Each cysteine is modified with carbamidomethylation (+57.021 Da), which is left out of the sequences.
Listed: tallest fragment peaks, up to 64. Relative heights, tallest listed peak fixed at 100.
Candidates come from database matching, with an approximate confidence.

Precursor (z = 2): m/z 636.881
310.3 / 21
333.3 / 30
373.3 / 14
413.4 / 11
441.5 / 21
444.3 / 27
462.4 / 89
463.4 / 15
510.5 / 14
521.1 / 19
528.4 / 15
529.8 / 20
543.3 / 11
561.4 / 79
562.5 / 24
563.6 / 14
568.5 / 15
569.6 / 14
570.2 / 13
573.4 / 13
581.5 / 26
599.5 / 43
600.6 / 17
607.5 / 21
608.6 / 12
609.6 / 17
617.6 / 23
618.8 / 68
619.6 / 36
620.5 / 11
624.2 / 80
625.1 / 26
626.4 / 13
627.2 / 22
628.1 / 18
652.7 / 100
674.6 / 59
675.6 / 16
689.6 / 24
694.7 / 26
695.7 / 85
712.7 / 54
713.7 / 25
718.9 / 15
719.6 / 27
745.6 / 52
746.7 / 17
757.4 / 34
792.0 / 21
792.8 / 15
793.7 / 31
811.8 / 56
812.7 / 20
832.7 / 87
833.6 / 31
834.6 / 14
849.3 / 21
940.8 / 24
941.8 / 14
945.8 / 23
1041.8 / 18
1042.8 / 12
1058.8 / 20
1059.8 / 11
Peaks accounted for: none made
Assignment: none found
Neutral mass: 1271.747 Da

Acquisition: Origin (species): Homo sapiens. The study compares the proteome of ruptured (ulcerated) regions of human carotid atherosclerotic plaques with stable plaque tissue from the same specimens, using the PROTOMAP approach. Sample conditions: material: carotid atherosclerotic plaque tissue; clinical group: carotid atherosclerosis; method: SDS-PAGE in-gel tryptic digest, label-free LC-MS/MS; fraction: gel band 9. The digestion used trypsin. Fragmentation technique: CID. Fragment masses are of low resolution, good to about 0.5 m/z.